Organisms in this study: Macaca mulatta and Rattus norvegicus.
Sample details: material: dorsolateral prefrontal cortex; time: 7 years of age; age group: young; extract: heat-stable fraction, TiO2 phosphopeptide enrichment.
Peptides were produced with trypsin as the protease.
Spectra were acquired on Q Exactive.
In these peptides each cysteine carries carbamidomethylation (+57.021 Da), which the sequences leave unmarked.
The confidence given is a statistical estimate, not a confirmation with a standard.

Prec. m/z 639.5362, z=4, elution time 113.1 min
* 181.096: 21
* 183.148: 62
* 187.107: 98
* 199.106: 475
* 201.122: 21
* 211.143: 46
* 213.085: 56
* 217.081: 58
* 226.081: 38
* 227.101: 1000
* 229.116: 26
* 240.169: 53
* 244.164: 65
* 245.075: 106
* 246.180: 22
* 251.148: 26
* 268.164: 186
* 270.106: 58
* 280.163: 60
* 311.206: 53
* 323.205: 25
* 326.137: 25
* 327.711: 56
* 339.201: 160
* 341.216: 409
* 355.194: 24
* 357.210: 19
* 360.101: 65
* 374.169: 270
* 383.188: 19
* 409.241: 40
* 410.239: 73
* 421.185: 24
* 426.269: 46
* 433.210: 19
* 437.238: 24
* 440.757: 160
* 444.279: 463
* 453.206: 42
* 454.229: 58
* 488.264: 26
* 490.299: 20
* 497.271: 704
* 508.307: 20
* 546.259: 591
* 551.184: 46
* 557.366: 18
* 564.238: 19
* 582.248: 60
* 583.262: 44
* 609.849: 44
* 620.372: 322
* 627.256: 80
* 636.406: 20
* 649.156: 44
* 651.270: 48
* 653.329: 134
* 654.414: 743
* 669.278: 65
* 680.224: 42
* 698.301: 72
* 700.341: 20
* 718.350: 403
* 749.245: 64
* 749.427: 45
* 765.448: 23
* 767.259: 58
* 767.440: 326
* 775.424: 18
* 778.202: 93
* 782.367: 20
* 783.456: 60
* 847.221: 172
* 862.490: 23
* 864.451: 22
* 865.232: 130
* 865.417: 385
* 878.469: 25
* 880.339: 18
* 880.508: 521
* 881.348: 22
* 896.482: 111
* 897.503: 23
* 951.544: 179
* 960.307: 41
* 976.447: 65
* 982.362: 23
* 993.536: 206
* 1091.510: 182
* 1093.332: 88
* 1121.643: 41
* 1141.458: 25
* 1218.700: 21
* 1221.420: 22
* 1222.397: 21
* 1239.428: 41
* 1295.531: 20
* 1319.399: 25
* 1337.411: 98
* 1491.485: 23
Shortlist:
- KGS[Phospho]S[Phospho]EESLDEDPGLAPEPLPTVK 99%
Elemental formula: C103H169N25O46P2
Calculated monoisotopic mass: 2554.1129 Da
Error: +1.1 ppm
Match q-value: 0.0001
Measured neutral mass: 2554.116 Da
Order taken from the database: K1-E5, L8-D9, E10-D11, P20-T21, V22-K23
Ion assignments:
246.18	y2+
268.16	int. PGL
270.11	int. DPG
327.71	y6++
339.20	int. PGLA
360.10	int. DED
383.19	int. DPGL
409.24	int. PLPT
426.27	y4-H2O+
437.24	int. PEPL
440.76	y8++
444.28	y4+
508.31	int. PLPTV
551.18	b5-H3PO4+
557.37	y5+
609.85	y12++
636.41	y6-H2O+
649.16	b5+
654.41	y6+
680.22	b6-H3PO4+
765.45	y7-H2O+
767.26	b7-H3PO4+
778.20	b6+
783.46	y7+
847.22	b7-H2O+
862.49	y8-H2O+
865.23	b7+
880.34	b8-H3PO4+
880.51	y8+
951.54	y9+
960.31	b8-H2O+
1093.33	b9+
1121.64	y11+
1218.70	y12+
1239.43	b11-H3PO4+
1319.40	b11-H2O+
1337.41	b11+
1491.49	b13+